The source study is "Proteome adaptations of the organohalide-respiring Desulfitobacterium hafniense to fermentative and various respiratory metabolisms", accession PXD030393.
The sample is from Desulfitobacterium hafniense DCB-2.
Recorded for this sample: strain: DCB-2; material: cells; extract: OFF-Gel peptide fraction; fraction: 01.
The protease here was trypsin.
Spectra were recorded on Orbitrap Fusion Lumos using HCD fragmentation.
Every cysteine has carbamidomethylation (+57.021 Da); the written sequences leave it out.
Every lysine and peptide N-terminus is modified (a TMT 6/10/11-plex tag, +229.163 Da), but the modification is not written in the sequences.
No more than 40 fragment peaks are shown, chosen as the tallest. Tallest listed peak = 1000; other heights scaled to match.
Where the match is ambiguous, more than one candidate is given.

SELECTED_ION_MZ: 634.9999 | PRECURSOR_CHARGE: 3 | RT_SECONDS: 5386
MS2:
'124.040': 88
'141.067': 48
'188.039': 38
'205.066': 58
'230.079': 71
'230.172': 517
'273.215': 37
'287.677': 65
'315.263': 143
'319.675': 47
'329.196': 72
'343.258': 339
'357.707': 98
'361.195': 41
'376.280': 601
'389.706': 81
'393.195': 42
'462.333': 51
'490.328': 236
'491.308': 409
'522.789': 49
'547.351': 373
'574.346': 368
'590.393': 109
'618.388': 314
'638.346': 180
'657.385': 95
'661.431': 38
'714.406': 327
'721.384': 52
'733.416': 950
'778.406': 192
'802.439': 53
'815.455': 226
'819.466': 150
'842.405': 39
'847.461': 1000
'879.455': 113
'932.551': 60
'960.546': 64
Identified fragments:
  205.066 internal GM[Oxidation]
  230.079 internal DN
  230.172 intact tag
  287.677 y3-CH4SO++
  315.263 a1+
  319.675 y3++
  343.258 b1+
  361.195 y4-CH4SO++
  376.280 y1+
  393.195 y4++
  462.333 a2+
  490.328 b2+
  491.308 y2+
  547.351 b3+
  574.346 y3-CH4SO+
  590.393 a4+
  618.388 b4+
  638.346 y3+
  721.384 y4-CH4SO+
  733.416 b5+
  778.406 y5-CH4SO+
  819.466 a6+
  842.405 y5+
  847.461 b6+
  879.455 y6-CH4SO+
  932.551 a7+
  960.546 b7+
Rank 1: LFGADNITGM[Oxidation]M[Oxidation]DK
Reliability: 99%
PTMs: oxidation on M10 and oxidation on M11; Chemical formula: C76[13C]8H137N17[15N]2O26S2; Intensity explained: 84%; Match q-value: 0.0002; Source protein: Protein translocase subunit SecA (secA, Q24MT3); Residues: 547-559; Organism: Desulfitobacterium hafniense; Stretches of unproven order: none